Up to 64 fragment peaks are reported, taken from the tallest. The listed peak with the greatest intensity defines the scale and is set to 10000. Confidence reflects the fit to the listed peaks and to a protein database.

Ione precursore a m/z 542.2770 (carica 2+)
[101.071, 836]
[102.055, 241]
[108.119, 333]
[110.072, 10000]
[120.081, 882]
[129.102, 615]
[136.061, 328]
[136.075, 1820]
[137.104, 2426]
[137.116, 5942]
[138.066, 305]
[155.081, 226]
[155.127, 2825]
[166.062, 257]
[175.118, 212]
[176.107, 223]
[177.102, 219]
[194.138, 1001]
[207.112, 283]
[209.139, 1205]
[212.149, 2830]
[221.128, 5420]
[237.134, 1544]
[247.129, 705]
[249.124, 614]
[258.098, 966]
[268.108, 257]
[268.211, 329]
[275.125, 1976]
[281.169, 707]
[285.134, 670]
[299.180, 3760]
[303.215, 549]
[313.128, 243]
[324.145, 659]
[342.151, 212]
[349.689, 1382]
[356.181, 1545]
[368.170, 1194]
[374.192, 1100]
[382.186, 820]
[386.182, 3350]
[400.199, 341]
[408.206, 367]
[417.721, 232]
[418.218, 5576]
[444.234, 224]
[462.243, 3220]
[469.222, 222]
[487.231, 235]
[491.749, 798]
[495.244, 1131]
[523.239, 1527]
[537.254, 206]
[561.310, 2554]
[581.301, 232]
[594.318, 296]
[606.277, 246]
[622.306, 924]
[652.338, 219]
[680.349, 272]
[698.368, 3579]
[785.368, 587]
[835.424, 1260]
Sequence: TFHHVYSGK(+8)
Reliability: 0.99
Theoretical neutral mass: 1082.5389 Da | Explained intensity: 83% | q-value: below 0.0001 | From protein: Nucleolar RNA helicase 2 (DDX21, Q9NR30) | Position in protein: 216-224 | Precursor neutral mass: 1082.539 Da
Interpreted peaks: 155.127 y1+; 212.149 y2+; 299.180 y3+; 462.243 y4+; 561.310 y5+; 698.368 y6+; 349.689 y6++; 835.424 y7+; 418.218 y7++; 491.749 y8++; 249.124 b2+; 386.182 b3+; 523.239 b4+; 622.306 b5+; 785.368 b6+; 137.116 y1-H2O+; 194.138 y2-H2O+; 281.169 y3-H2O+; 444.234 y4-H2O+; 368.170 b3-H2O+; 221.128 a2+; 495.244 a4+; 209.139 internal HV-CO; 237.134 internal HV; 247.129 internal HH-CO; 275.125 internal HH; 285.134 internal FH; 374.192 internal HHV; 400.199 internal HVY; 487.231 internal HVYS; 537.254 internal HHVY; 110.072 imm. H; 120.081 imm. F; 136.075 imm. Y

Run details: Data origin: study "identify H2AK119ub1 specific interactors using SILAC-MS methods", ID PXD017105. This one is from Homo sapiens. Sample details: strain: HEK293T; material: nuclear extract pull-down; extract: mononucleosome pull-down, in-gel digest; bait: H2AK119ub1 mononucleosome and unmodified H2A mononucleosome mixed. The proteins underwent trypsin digestion. The peptide ions were fragmented by HCD; the mass spectrometer was Q Exactive.